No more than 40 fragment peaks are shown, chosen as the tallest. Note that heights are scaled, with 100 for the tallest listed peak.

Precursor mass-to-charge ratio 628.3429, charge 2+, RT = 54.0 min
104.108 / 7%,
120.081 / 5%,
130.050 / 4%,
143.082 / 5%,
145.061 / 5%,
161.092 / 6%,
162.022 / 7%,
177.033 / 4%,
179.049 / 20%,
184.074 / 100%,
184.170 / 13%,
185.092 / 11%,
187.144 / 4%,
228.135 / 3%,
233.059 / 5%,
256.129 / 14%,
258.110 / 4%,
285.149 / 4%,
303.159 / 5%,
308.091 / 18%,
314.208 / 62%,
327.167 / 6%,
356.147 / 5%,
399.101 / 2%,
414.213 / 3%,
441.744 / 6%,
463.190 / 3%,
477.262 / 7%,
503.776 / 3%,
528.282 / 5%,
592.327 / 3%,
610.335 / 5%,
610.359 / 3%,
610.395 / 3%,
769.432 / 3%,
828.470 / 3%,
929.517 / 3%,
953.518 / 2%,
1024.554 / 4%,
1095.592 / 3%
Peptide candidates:
* [+42.0106]-AAAATGLRQAAAAA 99%
Modified residues: acetylation on the N-terminus | Formula: C52H90N18O18 | Theoretical neutral mass: 1254.6680 Da | Mass error: +2.5 ppm | Matched intensity: 20%
Peaks accounted for: y2-H2O 143.082 | y2 161.092 | b2 185.092 | a3 228.135 | b3 256.129 | b4 327.167 | b9^2+ 441.744 | b10^2+ 477.262 | b11-H2O^2+ 503.776 | y9 828.470 | y10 929.517 | b10 953.518 | b11 1024.554 | b12 1095.592

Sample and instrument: The sample was taken from Mus musculus. Undigested sample; no protease applied. The peptide ions were fragmented by HCD.